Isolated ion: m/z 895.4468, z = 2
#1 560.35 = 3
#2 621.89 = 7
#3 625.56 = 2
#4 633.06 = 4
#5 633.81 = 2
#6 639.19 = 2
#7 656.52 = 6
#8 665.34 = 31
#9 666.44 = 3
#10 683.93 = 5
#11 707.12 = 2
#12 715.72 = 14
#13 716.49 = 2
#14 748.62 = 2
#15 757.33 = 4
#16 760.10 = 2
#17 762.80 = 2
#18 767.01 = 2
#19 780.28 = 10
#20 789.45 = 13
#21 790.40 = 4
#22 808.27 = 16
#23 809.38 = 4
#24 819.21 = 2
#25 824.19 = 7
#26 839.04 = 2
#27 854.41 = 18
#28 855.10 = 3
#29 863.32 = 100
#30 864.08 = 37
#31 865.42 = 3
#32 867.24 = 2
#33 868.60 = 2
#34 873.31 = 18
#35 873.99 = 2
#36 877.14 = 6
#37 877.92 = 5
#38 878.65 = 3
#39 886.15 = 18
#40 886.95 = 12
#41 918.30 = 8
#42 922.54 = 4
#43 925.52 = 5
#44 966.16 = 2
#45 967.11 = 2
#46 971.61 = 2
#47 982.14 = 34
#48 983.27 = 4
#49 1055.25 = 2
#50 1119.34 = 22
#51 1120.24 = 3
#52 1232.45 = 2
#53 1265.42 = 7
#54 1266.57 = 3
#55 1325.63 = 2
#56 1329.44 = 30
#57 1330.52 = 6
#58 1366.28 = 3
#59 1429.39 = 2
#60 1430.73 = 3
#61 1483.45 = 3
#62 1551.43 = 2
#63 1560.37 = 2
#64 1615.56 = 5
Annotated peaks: {"639.19": "y5", "824.19": "y7 +GQ", "982.14": "y9 +GT", "1119.34": "y10 +H", "1232.45": "y11 +L", "1329.44": "y12 +P", "665.34": "y12^2+", "715.72": "y13^2+ +T", "789.45": "y14^2+ +F", "808.27": "b7", "865.42": "b8 +G", "1429.39": "b13", "1615.56": "b15 +GE", "1265.42": "b12-NH3", "780.28": "a7 or y14-H2O^2+", "886.15": "parent-H2O^2+", "809.38": "b7 isotope", "983.27": "y9 isotope", "1120.24": "y10 isotope", "1266.57": "b12-NH3 isotope", "1330.52": "y12 isotope"}
Proposed peptide: LVFTPLHGTGQMM(+15.99)GER (weak); or LVFTPLHGTGQM(+15.99)MGER (weak)
The peaks do not settle the modification site.
From protein: Phosphoglucomutase (C8U37_106131, A0A2T5IMG8) | Neutral mass: 1788.879 Da

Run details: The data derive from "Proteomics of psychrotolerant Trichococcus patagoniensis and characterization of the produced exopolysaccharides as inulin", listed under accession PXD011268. Organism(s): Trichococcus patagoniensis. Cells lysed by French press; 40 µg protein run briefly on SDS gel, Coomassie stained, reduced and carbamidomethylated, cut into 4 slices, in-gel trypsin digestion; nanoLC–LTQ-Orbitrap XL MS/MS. Sample conditions: strain: DSM 18806T; material: cells; treatment: growth at 0 °C; extract: French press lysate, in-gel tryptic digest; fraction: gel slice b. Proteolysis: trypsin. Peptide fragmentation: CID. Fragment tolerance: 0.5 m/z.